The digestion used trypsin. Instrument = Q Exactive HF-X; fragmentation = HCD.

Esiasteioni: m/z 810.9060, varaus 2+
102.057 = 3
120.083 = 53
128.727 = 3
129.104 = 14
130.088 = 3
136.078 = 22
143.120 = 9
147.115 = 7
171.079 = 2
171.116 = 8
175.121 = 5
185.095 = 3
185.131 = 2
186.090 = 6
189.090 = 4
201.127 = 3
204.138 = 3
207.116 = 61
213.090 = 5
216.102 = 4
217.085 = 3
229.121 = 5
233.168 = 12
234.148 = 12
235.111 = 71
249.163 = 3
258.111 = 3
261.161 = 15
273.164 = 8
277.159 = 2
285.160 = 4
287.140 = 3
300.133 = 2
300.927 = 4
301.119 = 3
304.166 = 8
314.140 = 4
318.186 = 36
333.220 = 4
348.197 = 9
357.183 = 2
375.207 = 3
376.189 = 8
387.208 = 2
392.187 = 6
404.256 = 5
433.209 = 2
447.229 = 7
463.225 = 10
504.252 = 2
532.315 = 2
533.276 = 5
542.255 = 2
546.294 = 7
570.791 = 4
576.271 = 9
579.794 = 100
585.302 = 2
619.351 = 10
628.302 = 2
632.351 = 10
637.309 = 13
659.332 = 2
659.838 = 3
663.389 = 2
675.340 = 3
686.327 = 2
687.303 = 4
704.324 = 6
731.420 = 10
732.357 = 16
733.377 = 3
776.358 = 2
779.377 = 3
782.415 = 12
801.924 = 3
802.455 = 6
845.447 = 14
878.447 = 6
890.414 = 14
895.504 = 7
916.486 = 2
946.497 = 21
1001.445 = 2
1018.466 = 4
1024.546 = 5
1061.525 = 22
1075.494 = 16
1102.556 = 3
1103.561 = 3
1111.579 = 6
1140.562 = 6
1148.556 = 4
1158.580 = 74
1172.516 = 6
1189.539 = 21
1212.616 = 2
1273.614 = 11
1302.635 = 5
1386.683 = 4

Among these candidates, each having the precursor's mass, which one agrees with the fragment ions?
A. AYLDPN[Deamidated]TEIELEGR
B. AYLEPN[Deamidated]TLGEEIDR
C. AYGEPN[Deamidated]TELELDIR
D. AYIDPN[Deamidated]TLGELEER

Option D. The b and y ions that match come to 14 for A, 6 for B, 4 for C and 18 for D.

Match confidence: 99%
Fragment matches: y1 175.12, y2 304.17, y3 433.21, y4 546.29, y5 675.34, y6 732.36, y7 845.45, y8 946.50, y9 1061.53, y10 1158.58, y10++ 579.79, y11 1273.61, y11++ 637.31, y12 1386.68, b2 235.11, b3 348.20, b4 463.23, b7 776.36, y2-NH3 287.14, y10-H2O 1140.56, y10-H2O++ 570.79, y11-H2O++ 628.30, a2 207.12, LG-CO internal 143.12, LG internal 171.12, DP-CO internal 185.10, N[Deamidated]T-CO internal 189.09, ID-CO internal 201.13, DP internal 213.09, N[Deamidated]T internal 217.09, ID internal 229.12, YI-CO internal 249.16, YI internal 277.16, PN[Deamidated]T internal 314.14, YID internal 392.19, immonium E 102.06, immonium Y 136.08